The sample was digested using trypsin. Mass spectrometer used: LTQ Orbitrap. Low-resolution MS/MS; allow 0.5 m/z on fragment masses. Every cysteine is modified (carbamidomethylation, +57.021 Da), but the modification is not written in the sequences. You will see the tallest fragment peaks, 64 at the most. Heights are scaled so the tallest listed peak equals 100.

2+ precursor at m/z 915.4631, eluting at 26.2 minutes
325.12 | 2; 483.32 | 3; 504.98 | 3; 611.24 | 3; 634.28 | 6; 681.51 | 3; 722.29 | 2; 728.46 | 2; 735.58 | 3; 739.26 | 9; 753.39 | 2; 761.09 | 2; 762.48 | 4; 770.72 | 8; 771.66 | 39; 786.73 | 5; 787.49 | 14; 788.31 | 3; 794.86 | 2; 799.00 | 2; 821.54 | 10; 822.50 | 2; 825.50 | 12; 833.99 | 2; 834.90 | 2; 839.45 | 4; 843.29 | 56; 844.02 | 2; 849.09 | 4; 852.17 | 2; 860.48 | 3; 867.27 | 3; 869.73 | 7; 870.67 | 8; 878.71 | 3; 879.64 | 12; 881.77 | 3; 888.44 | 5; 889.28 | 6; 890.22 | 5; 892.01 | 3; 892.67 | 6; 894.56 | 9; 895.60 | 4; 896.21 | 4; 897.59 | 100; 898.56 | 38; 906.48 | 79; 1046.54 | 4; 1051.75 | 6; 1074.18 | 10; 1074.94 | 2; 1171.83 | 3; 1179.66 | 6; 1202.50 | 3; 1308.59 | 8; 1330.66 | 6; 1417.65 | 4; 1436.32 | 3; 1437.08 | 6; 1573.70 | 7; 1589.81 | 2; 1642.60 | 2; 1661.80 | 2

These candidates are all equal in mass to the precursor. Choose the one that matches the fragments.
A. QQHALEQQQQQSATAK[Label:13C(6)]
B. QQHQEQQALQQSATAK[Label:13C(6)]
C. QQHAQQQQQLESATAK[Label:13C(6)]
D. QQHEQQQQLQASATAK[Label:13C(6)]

B (QQHQEQQALQQSATAK[Label:13C(6)]). Count the b and y ions that match: 10 for A, 13 for B, 8 for C and 9 for D.

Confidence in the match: high
Assignments:
ion	m/z
y_3	325.12
y_5	483.32
y_6	611.24
b_5-NH3	634.28
y_7-NH3	722.29
y_7	739.26
b_6-NH3	762.48
y_14^2	787.49
b_7-H2O	889.28
precursor-H2O^2	906.48
y_10	1051.75
y_11	1179.66
b_10-NH3	1202.50
y_12	1308.59
b_11-NH3	1330.66
b_12-NH3	1417.65
y_14	1573.70
b_14-NH3	1589.81